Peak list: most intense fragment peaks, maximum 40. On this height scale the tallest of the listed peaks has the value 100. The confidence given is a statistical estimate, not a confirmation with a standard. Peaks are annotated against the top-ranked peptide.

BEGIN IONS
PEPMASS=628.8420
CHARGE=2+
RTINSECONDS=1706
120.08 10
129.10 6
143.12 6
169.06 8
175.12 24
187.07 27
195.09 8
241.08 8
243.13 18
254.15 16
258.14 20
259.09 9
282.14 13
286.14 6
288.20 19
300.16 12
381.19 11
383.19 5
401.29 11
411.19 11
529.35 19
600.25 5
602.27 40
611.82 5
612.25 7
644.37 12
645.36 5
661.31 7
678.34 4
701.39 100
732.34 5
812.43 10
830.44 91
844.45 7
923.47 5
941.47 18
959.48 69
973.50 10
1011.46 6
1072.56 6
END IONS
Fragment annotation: 381.19 (y4), 195.09 (b2 +GH)
Top candidate: GHGLSITPLPAGH
Est. probability: 40%
Runners-up: AGLNQEWGLIR, 10%
Different peptides fit this precursor.
Neutral mass: 1255.669 Da

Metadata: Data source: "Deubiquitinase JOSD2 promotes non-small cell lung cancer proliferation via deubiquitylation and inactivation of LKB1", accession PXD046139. The sample was taken from Homo sapiens. Sample conditions: material: cell lysate affinity pull-down. The proteins underwent trypsin digestion. Acquisition: HCD on Q Exactive Plus.